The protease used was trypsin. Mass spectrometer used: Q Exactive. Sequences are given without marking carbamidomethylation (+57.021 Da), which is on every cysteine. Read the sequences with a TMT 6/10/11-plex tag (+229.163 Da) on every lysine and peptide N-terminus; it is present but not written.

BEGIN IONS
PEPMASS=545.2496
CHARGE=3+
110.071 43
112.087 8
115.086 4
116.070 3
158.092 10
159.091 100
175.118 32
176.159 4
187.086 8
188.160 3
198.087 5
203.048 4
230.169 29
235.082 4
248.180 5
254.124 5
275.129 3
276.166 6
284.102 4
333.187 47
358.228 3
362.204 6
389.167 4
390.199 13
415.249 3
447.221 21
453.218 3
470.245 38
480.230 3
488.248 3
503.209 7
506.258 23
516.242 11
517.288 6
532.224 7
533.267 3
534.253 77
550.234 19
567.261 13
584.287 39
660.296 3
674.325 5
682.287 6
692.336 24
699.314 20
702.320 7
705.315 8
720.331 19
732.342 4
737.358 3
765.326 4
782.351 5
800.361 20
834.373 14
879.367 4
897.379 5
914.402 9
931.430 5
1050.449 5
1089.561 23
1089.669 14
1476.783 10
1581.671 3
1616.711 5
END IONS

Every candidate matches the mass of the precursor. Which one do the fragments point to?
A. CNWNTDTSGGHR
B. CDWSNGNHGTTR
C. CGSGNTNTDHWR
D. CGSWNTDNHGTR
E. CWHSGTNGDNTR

Best fit: D
Matches among the b and y ions: 2 for A, 3 for B, 5 for C, 14 for D and 5 for E.

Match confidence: near certain
Marked peaks: H immonium at 110.071; R-NH3 immonium at 112.087; y1-NH3 at 158.092; W immonium at 159.091; y1 at 175.118; tag ion at 230.169; y2 at 276.166; y3 at 333.187; a1 at 362.204; b1 at 390.199; b2 at 447.221; y4-NH3 at 453.218; y4 at 470.245; a3 at 506.258; b3-H2O at 516.242; b3 at 534.253; y5-NH3 at 567.261; y5 at 584.287; y6-NH3 at 682.287; a4 at 692.336; y6 at 699.314; b4-H2O at 702.320; b4 at 720.331; y7-H2O at 782.351; y7 at 800.361; b5 at 834.373; y8-NH3 at 897.379; y8 at 914.402; b7 at 1050.449